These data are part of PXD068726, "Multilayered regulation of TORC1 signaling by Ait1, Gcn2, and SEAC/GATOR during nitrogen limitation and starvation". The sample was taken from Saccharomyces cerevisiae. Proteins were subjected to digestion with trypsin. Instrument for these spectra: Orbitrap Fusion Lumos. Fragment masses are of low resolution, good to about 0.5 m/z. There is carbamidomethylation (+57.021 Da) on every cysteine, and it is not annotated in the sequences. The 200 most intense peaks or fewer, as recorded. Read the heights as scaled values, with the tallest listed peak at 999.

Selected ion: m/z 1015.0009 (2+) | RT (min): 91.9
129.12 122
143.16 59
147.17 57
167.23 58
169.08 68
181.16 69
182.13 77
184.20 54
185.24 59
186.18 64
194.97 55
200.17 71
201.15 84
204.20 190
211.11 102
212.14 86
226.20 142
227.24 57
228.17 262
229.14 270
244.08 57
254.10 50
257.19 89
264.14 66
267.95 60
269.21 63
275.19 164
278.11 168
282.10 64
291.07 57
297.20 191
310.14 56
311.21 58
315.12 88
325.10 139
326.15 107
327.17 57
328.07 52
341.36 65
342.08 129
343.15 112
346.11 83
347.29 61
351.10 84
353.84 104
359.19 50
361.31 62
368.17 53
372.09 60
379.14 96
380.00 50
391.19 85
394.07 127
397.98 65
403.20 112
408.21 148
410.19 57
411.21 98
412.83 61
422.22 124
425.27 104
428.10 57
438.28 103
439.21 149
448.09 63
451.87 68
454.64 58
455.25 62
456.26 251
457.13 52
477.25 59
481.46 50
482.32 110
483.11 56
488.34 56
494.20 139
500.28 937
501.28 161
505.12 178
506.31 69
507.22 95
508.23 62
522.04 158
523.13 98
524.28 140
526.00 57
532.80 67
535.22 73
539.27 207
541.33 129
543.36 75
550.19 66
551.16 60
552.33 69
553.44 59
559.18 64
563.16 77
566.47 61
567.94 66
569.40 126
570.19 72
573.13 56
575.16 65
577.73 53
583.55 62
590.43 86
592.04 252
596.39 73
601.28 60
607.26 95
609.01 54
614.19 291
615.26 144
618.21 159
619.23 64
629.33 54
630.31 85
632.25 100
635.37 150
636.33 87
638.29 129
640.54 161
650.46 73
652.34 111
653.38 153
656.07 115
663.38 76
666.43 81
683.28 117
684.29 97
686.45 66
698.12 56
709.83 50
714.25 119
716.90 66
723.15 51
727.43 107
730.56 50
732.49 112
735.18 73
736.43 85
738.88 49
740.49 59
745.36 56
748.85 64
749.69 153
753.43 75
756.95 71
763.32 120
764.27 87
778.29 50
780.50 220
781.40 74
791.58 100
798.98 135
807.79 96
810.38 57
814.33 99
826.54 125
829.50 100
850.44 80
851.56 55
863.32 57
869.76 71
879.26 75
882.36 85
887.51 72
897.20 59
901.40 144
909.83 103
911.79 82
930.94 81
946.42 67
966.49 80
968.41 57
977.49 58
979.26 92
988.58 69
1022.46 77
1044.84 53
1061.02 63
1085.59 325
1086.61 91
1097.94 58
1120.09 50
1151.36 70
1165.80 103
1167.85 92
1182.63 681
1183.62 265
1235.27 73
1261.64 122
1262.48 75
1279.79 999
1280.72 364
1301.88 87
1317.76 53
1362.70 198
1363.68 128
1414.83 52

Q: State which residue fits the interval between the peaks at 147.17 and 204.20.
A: The difference is 57.03, which corresponds to glycine (G), residue mass 57.02.

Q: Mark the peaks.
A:
y1	147.17
y2	204.20
y3	275.19
y4	346.11
y5	403.20
y6	500.28
y8	727.43
y9	814.33
y10	901.40
y11	988.58
y12	1085.59
y13	1182.63
y13 2+	592.04
y14	1279.79
y14 2+	640.54
b2	228.17
b3	342.08
b4	456.26
b5	569.40
y1-H2O	129.12
y2-H2O	186.18
y3-H2O	257.19
y6-H2O	482.32
y7-H2O	596.39
y14-H2O	1261.64
y15-H3PO4	1362.70
b2-NH3	211.11
b3-NH3	325.10
b4-H2O	438.28
b4-NH3	439.21
b5-NH3	552.33
b6-H3PO4	652.34
b13-H3PO4	1317.76
a2	200.17
a5	541.33
b4 M+1	457.13
y6 M+1	501.28
y12 M+1	1086.61
y13 M+1	1183.62
y14-H2O M+1	1262.48
y14 M+1	1280.72
y15-H3PO4 M+1	1363.68

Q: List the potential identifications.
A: INNNIT(ph)PPPSSSLNPGAAGK
Confidence: 99%
Not ruled out: -

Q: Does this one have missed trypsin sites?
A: None.

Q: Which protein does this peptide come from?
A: Transcriptional regulatory protein GAT1 (GAT1, P43574), residues 364 to 383.